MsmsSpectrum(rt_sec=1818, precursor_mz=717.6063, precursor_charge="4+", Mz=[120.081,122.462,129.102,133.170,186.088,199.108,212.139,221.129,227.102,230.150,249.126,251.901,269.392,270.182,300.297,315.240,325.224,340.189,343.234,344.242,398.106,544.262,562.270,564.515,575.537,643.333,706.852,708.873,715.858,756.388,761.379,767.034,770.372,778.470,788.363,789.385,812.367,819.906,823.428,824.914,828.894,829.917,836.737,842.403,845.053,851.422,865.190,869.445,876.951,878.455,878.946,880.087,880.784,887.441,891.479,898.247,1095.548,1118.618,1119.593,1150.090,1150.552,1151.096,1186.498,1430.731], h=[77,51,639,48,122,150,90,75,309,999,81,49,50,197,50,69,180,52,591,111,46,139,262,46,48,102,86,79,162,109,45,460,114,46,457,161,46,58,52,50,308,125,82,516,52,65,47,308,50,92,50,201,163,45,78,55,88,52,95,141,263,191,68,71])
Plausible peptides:
1. TKIPEPGC[+57.0215]TKVPEPGC[+57.0215]TKVPEPGC[+57.0215]TK [fairly confident, 90%]
Elemental formula: C122H203N33O40S3; Calculated mass: 2866.4027 Da; Precursor error: -2.3 ppm; Intensity explained: 57%; Bond coverage: 7 of 25; Protein: Small proline-rich protein 3 (SPRR3, Q9UBC9); Organism: Homo sapiens; Measured neutral mass: 2866.396 Da
Peak labels: y5 = 562.27, y7 = 788.36, y8 = 887.44, y15^2 = 828.89, y21^3 = 767.03, y23^3 = 842.40, y24^3 = 880.09, b2 = 230.15, b3 = 343.23, y1-H2O = 129.10, y5-H2O = 544.26, b2-H2O = 212.14, b3-H2O = 325.22, b10-NH3 = 1095.55, a3 = 315.24, int PE-CO = 199.11, int PE = 227.10, int IPE = 340.19

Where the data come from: Source organism: Homo sapiens. Peptides were fragmented with HCD.